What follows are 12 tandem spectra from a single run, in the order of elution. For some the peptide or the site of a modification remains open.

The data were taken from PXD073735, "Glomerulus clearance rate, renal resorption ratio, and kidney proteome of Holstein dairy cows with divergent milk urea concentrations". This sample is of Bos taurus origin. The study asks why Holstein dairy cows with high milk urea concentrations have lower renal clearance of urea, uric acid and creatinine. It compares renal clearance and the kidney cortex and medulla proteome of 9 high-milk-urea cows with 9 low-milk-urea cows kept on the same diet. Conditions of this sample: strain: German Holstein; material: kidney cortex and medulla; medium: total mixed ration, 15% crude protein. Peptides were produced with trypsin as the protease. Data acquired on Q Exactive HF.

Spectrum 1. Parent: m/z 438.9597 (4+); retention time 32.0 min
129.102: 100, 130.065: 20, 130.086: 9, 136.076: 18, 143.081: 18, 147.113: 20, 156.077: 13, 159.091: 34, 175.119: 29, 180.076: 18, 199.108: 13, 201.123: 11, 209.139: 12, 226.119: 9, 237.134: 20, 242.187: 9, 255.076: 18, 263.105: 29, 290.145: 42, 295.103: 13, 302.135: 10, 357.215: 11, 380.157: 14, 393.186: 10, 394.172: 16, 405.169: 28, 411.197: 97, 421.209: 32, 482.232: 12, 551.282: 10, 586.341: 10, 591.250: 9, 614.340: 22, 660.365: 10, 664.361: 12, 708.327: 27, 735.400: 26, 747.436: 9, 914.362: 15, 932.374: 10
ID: IKDPD[Dehydrated]AAKPEDWDDR (confidence 65%) / IKD[Dehydrated]PDAAKPEDWDDR (confidence 10%) / IKDPDAAKPE[Dehydrated]DWDDR (confidence 5%) / IKDPDAAKPED[Dehydrated]WDDR (confidence 5%)
Interpreted peaks (top candidate): imm. W (159.091); y_1 (175.119); b_2 (242.187); y_2 (290.145); b_3 (357.215); y_3 (405.169); b_5 (551.282); y_4 (591.250); y_7-18 (914.362); y_7 (932.374)

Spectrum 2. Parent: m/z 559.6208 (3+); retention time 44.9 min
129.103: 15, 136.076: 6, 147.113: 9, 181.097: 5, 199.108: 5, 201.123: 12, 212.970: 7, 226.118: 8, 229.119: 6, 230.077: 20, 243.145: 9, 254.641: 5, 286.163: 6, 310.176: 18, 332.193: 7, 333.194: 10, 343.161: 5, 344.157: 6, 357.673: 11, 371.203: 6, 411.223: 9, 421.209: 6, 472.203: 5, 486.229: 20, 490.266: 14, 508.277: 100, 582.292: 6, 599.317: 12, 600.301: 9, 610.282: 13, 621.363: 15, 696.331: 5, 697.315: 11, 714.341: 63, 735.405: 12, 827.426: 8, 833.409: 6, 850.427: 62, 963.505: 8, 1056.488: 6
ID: NKQDLDIN[Deamidated]NIPTYK (confidence 90%) / NKQDLDINN[Deamidated]IPTYK (confidence 5%)
Formula: C73H117N19O26 | Order taken from the database: N1-K2
Interpreted peaks (top candidate): y_1-18 (129.103); imm. Y (136.076); y_1 (147.113); int. PT-18 (181.097); int. PT (199.108); int. DL-28 (201.123); b_2-17 (226.118); int. DL (229.119); int. N[Deamidated]N (230.077); b_2 (243.145); y_4^2 (254.641); y_2 (310.176); int. IN[Deamidated]N (343.161); b_6^2 (357.673); b_3 (371.203); y_3 (411.223); int. QDLD (472.203); b_4 (486.229); y_4-18 (490.266); y_4 (508.277); b_5-17 (582.292); b_5 (599.317); y_5 (621.363); b_6-18 (696.331); b_6-17 (697.315); b_6 (714.341); y_6 (735.405); b_7 (827.426); y_7-17 (833.409); y_7 (850.427); y_8 (963.505); b_9 (1056.488)

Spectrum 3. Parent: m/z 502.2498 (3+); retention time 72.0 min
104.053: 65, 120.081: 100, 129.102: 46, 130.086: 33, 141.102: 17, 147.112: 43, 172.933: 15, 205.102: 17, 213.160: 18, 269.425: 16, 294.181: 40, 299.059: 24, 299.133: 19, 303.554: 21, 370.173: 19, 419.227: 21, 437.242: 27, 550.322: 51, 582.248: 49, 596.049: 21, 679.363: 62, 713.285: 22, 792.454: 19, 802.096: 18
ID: APNSPDMLEIE[Methyl]FK (confidence 90%)
Formula: C67H105N15O22S | Order taken from the database: A1-S4, P5-D6
Interpreted peaks: imm. M (104.053); imm. F (120.081); y_1-18 (129.102); y_1-17 (130.086); a_2 (141.102); y_1 (147.112); y_2 (294.181); int. PNS (299.133); b_4 (370.173); y_3-18 (419.227); y_3 (437.242); y_4 (550.322); b_6 (582.248); y_5 (679.363); b_7 (713.285); y_6 (792.454)

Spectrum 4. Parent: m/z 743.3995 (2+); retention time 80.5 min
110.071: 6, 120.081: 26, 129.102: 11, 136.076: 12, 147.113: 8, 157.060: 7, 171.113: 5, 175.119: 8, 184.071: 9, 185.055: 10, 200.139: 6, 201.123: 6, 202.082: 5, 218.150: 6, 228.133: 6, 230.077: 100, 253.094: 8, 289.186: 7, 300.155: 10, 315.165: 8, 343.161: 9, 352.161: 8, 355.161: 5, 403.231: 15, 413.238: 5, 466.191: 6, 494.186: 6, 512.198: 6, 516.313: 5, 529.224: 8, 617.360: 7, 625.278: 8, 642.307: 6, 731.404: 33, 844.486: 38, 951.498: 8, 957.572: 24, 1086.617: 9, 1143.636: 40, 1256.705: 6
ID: NN[Deamidated]LGELINTLNAAK (confidence 75%) / N[Deamidated]NLGELINTLNAAK (confidence 25%)
Interpreted peaks (top candidate): y_1-18 (129.102); y_1 (147.113); int. LG (171.113); y_2-18 (200.139); y_2-17 (201.123); a_2 (202.082); y_2 (218.150); int. IN (228.133); b_2 (230.077); y_3 (289.186); int. LGE (300.155); a_3 (315.165); b_3 (343.161); y_4 (403.231); int. LGEL (413.238); b_5-17 (512.198); y_5 (516.313); b_5 (529.224); y_6 (617.360); b_6-17 (625.278); b_6 (642.307); y_7 (731.404); y_8 (844.486); y_9 (957.572); y_10 (1086.617); y_11 (1143.636)

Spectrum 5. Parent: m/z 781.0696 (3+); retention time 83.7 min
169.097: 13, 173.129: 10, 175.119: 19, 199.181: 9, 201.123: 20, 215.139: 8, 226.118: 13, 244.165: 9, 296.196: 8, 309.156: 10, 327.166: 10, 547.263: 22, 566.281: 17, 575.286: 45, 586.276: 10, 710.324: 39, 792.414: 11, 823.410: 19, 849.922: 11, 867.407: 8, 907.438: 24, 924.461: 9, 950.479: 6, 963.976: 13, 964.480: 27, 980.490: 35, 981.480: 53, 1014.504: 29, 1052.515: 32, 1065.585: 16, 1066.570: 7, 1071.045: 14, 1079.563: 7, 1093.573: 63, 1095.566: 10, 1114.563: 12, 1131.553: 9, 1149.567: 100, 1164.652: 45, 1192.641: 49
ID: LSLTLDDSLLVPAGTLYGWER with a sodium ion in place of a proton (+21.982 Da); the site is not settled (confidence 90%)
Interpreted peaks: int. PA (169.097); a_2 (173.129); y_1 (175.119); b_2 (201.123); int. LT (215.139); int. PAG (226.118); b_3-18 (296.196); int. PAGT (327.166); y_4 (547.263); y_10-18^2 (566.281); y_10^2 (575.286); y_5 (710.324); y_6 (823.410); y_15^2 (849.922); b_8 (867.407); y_16^2 (907.438); y_7 (924.461); y_17^2 (963.976); y_17^2+i (964.480); b_9 (980.490); y_8 (981.480); y_18^2 (1014.504); y_9 (1052.515); a_10 (1065.585); y_19^2 (1071.045); b_10 (1093.573); y_20^2 (1114.563); y_10-18 (1131.553); y_10 (1149.567); a_11 (1164.652); b_11 (1192.641)

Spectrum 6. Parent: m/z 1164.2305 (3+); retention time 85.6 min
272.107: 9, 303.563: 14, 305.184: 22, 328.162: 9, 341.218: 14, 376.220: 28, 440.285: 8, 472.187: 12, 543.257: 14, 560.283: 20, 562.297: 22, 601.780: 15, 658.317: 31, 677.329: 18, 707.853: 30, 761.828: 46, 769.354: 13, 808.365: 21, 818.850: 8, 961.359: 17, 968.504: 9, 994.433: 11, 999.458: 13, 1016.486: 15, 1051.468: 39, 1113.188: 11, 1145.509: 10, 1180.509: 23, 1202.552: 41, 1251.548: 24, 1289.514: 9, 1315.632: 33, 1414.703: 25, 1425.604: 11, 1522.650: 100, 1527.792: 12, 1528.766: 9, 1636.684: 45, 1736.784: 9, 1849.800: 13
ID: FALNNPEMVEGLVLINVNPC[Propionamide]AEGWMDWAASK via the M+1 peak (confidence 99%)
Formula: C156H237N39O46S3 | Order taken from the database: F1-N5, P6-V9, E10-G11, N16-V17, G23-W24, A29-K31
Interpreted peaks: int. PC[Propionamide] (272.107); y_3 (305.184); int. NVN (328.162); int. LIN (341.218); y_4 (376.220); int. VLIN (440.285); int. NPEM (472.187); b_5-17 (543.257); b_5 (560.283); y_5 (562.297); y_6 (677.329); y_13^2 (761.828); b_7-17 (769.354); y_7 (808.365); y_14^2 (818.850); b_9-17 (999.458); b_9 (1016.486); y_9 (1051.468); y_10 (1180.509); b_11 (1202.552); y_11 (1251.548); b_12 (1315.632); b_13 (1414.703); y_12 (1425.604); y_13 (1522.650); b_14 (1527.792); y_14 (1636.684); y_16 (1849.800)

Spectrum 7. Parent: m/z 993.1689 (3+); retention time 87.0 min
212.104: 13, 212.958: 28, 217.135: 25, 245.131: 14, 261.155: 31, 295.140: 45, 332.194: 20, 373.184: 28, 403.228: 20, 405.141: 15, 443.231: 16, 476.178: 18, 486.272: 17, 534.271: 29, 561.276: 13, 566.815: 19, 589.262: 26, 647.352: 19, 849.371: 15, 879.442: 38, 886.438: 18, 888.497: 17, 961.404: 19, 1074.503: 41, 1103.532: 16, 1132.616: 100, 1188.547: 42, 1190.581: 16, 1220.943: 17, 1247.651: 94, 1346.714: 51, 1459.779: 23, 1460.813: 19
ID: AM[Oxidation]EGAIDGSLINPTMIVDPFQIIMAANK via the M+1 peak (confidence 99%)
Formula: C130H214N32O41S3 | Order taken from the database: A1-G4, D7-I11, P13-M15, P19-F20, Q21-I22, N27-K28
Interpreted peaks: int. NP (212.104); int. MI-28 (217.135); int. MI (245.131); y_2 (261.155); y_3 (332.194); int. PFQ (373.184); y_4 (403.228); b_4 (405.141); int. PTMI (443.231); b_5 (476.178); int. PFQI (486.272); y_5 (534.271); y_10^2 (566.815); b_6 (589.262); y_6 (647.352); y_8 (888.497); b_11 (1074.503); y_10 (1132.616); b_12 (1188.547); y_11 (1247.651); y_12 (1346.714); y_13 (1459.779)

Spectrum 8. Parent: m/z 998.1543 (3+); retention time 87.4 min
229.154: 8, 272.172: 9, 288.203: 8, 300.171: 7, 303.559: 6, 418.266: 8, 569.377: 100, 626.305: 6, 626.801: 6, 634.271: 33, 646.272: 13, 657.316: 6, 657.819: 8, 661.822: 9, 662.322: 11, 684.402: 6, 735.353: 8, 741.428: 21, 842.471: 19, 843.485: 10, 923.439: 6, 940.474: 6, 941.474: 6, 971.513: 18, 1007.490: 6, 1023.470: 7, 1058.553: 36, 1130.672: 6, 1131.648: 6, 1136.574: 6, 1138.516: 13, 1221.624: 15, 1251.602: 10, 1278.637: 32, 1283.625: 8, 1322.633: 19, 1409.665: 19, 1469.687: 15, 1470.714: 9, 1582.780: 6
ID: LWWPHSEAMIAFLMGYSETGDPALLR via the M+1 peak (confidence 99%)
Formula: C139H203N33O37S2 | Order taken from the database: L1-W2, W3-H5, S6-A8, P22-L24, L25-R26
Interpreted peaks: a_2 (272.172); y_2 (288.203); b_2 (300.171); y_5 (569.377); b_10^2 (626.305); b_10^2+i (626.801); b_11^2 (661.822); b_11^2+i (662.322); y_6 (684.402); b_12^2 (735.353); y_7 (741.428); y_8 (842.471); y_9 (971.513); b_8 (1007.490); y_10 (1058.553); y_21^2 (1136.574); b_9 (1138.516); y_11 (1221.624); b_10 (1251.602); y_12 (1278.637); b_11 (1322.633); y_13 (1409.665); b_12 (1469.687); b_13 (1582.780)

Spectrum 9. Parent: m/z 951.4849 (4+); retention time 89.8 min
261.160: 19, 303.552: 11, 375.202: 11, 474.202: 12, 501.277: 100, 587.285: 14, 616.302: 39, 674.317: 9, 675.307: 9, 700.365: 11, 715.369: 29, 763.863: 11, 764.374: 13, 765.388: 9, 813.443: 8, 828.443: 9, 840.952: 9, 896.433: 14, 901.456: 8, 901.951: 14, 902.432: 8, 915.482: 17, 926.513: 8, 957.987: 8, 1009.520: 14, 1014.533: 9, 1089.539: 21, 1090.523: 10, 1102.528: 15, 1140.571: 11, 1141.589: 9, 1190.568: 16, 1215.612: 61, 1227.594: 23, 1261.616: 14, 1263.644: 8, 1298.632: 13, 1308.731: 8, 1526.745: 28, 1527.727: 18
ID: SFFQAAAEHLLPTGAM[Oxidation]LLLLEAQAATC[Propionamide]SLVDPATGR via the M+2 peak (confidence 50%) / SFFQAAAEHLLPTGAM[Oxidation]LLLLEAQ[Deamidated]AATC[Propionamide]SLVDPATGR via the M+1 peak (confidence 35%)
Interpreted peaks (top candidate): int. PTGAM[Oxidation] (474.202); y_5 (501.277); y_11-17^2 (587.285); y_6 (616.302); y_7 (715.369); b_17^2 (901.456); b_17^2+i (901.951); y_9 (915.482); b_18^2 (957.987); b_19^2 (1014.533); y_10 (1089.539); b_10 (1102.528); y_11 (1190.568); b_11 (1215.612); y_12 (1261.616)

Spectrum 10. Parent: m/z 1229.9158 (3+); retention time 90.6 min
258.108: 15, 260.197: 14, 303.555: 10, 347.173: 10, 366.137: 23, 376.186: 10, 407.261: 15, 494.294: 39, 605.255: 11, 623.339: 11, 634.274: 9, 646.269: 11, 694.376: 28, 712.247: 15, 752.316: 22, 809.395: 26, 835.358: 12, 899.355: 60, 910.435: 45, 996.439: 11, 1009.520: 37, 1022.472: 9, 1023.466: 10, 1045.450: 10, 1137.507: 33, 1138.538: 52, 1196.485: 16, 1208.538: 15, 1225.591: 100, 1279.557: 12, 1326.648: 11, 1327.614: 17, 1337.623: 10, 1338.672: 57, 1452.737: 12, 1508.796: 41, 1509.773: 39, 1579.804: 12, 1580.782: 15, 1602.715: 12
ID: AFQEEFM[Oxidation]PAETFSEFLDAAGLLSEVTDAESFLK via the M+2 peak (confidence 99%)
Formula: C167H245N35O57S | Order taken from the database: A1-Q3, P8-E10, T11-A18, G20-L21, L32-K33
Interpreted peaks: int. QE (258.108); y_2 (260.197); b_3 (347.173); int. FLD (376.186); y_3 (407.261); y_4 (494.294); b_5 (605.255); y_5 (623.339); y_6 (694.376); b_6 (752.316); y_7 (809.395); b_7-64 (835.358); b_7 (899.355); y_8 (910.435); y_9 (1009.520); y_10 (1138.538); b_10 (1196.485); y_11-17 (1208.538); y_11 (1225.591); y_12 (1338.672); y_14 (1508.796); y_15 (1579.804)

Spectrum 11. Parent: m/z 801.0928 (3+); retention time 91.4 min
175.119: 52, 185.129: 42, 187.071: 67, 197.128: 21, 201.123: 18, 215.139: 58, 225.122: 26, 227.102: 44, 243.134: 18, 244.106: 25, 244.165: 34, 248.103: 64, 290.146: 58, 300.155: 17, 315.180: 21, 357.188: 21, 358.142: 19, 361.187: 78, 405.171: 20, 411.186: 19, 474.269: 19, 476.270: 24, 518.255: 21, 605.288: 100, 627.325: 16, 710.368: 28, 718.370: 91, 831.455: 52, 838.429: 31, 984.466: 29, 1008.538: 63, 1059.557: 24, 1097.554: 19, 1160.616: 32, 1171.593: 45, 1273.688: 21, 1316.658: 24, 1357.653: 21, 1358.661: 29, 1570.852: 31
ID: GW[Trp->Kynurenin]ILPEMPSLITDILLSLDDR (confidence 85%)
Formula: C108H177N25O34S | Order taken from the database: G1-W2, P5-M7, P8-L10, D13-I14
Interpreted peaks: y_1 (175.119); int. IT-18 (197.128); int. SL (201.123); int. IT (215.139); int. PE (227.102); b_2 (248.103); y_2 (290.146); int. PEM (358.142); b_3 (361.187); y_3 (405.171); b_4 (474.269); y_4 (518.255); y_5 (605.288); y_6 (718.370); y_7 (831.455); y_9 (1059.557); y_10 (1160.616); y_11 (1273.688); y_14 (1570.852)

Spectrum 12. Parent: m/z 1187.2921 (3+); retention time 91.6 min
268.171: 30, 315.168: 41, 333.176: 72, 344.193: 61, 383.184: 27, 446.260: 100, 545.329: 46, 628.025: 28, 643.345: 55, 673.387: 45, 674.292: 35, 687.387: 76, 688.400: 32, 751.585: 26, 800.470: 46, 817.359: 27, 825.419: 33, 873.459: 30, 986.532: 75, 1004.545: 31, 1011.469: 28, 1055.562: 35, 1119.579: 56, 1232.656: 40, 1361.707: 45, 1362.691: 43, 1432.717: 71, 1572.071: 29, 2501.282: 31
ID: VMLPVFLGEPVSPEMLATTLAELDM[Oxidation]ALQVLEGK via the M+2 peak (confidence 90%)
Formula: C160H265N35O49S3 | Order taken from the database: V1-F6, G8-E9, P10-L20, M25-L27, E31-K33
Interpreted peaks: y_3-18 (315.168); y_3 (333.176); y_4 (446.260); y_5 (545.329); int. PVFLGE (643.345); y_6 (673.387); b_6 (687.387); b_7 (800.470); b_9 (986.532); y_9 (1004.545); y_10 (1119.579); y_11 (1232.656); y_12 (1361.707); y_13 (1432.717)